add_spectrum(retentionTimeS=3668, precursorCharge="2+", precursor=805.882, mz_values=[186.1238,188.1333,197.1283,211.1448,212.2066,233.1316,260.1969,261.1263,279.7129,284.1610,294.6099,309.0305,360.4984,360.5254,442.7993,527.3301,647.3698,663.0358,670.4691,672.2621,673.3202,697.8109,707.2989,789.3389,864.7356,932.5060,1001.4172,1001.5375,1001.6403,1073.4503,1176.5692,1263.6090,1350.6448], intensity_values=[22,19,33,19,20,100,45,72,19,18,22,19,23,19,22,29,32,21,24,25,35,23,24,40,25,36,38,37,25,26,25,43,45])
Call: M[Oxidation]LSSDEGLDKSGDLK - 90%
Molecular formula: C65H111N17O28S; Bonds covered: 6 of 14; From protein: Chaperone protein HtpG (htpG, Q8KE61); Residues: 55-69; Neutral mass: 1609.749 Da; Order not shown by the fragments: M1-L2, D5-E6, G7-D9, K10-D13, L14-K15
Fragment ions: 197.1283: b2-CH4SO, 233.1316: a2, 260.1969: y2, 261.1263: b2, 284.1610: b3-CH4SO, 647.3698: y6, 932.5060: y9, 1176.5692: y11, 1263.6090: y12, 1350.6448: y13

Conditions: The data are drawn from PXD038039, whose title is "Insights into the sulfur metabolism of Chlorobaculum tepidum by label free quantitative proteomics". The sample material stems from Chlorobaculum tepidum TLS. Sample conditions: material: whole cell lysate; time: 20 hours post incubation. Cleavage enzyme: trypsin. Tandem mass spectra were obtained by HCD.